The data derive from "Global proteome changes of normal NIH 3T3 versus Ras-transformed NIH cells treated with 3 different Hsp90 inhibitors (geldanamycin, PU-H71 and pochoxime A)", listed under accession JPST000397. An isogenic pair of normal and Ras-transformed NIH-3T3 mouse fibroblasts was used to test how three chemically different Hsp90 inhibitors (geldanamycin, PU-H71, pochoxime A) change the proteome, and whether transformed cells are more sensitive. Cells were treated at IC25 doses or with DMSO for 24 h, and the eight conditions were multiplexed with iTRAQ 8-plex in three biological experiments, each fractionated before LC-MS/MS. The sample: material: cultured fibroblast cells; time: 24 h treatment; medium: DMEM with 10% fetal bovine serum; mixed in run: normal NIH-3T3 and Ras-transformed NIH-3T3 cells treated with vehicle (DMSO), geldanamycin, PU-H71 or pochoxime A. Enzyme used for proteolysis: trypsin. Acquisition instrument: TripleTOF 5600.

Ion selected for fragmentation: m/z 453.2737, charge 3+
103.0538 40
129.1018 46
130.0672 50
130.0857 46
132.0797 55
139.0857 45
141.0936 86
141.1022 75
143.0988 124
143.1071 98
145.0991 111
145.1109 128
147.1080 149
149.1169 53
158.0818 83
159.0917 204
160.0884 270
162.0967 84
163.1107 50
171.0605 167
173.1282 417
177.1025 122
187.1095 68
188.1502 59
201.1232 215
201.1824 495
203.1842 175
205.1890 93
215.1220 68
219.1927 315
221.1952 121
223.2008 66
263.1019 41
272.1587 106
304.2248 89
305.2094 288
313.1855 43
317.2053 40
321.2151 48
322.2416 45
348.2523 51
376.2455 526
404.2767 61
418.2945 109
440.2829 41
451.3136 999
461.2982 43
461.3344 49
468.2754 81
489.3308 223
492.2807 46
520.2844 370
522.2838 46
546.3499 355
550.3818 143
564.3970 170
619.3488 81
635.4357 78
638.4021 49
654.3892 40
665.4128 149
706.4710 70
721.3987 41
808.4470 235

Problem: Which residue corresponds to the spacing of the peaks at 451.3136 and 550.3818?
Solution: Gap of 99.0682 observed, consistent with residue mass 99.0684 for valine (V).

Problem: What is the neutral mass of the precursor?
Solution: By the relation M = (m/z − 1.00728) × 3, M is 1356.799 Da.

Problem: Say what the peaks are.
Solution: 451.31 is y(1), 376.25 is b(1), 546.35 is b(3), 305.21 is cleaved tag, 808.45 is b(5), 489.33 is b(2), 665.41 is y(3), 550.38 is y(2), 348.25 is a(1), 461.33 is a(2)

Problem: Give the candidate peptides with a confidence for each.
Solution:
1. [+304.2054]-ALGFDVK[+304.2054] (0.90)

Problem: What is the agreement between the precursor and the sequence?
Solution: The error is -17.2 ppm, given a calculated m/z of 453.2815.

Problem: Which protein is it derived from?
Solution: Centrin-3 (Cetn3, O35648), residues 56 to 62.

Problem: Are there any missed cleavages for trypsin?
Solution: There are none.